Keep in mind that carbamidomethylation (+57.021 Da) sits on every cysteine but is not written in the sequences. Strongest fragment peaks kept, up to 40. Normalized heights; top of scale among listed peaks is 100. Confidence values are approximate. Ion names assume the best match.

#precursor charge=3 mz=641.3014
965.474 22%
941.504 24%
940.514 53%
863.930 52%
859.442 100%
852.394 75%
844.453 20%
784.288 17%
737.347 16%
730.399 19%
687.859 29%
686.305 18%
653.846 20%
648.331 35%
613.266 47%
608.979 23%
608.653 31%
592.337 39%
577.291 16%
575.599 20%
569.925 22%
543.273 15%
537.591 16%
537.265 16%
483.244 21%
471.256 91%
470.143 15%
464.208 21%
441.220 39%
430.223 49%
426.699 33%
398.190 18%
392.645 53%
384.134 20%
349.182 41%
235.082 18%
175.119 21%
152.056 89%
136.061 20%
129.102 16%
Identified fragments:
  175.119 y1 +R
  441.220 y3 +HE
  613.266 y5 +GD
  730.399 b8
  859.442 b9 +E
  430.223 b9(2+)
  398.190 y7-H3PO4(2+)
  852.394 y8-H3PO4
  426.699 y8-H3PO4(2+)
  965.474 y9-H3PO4
  483.244 y9-H3PO4(2+)
  863.930 y17-H3PO4(2+)
Best hit: PGPRPPAGELGS[Phospho]IGDHER
Reliability: 0.90
PTMs: phosphorylation on S12
Formula: C78H125N26O29P
Monoisotopic mass: 1920.8843 Da
Explained intensity: 38%
Backbone bonds with an ion: 5 of 17
Species: Homo sapiens
Order taken from the database: P1-G8, L10-I13, G14-D15, H16-E17

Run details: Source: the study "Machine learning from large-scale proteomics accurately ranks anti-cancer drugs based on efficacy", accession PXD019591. Biological source: Homo sapiens. Experimental condition: material: cancer cell line. Protease: trypsin. Which instrument? Q Exactive Plus.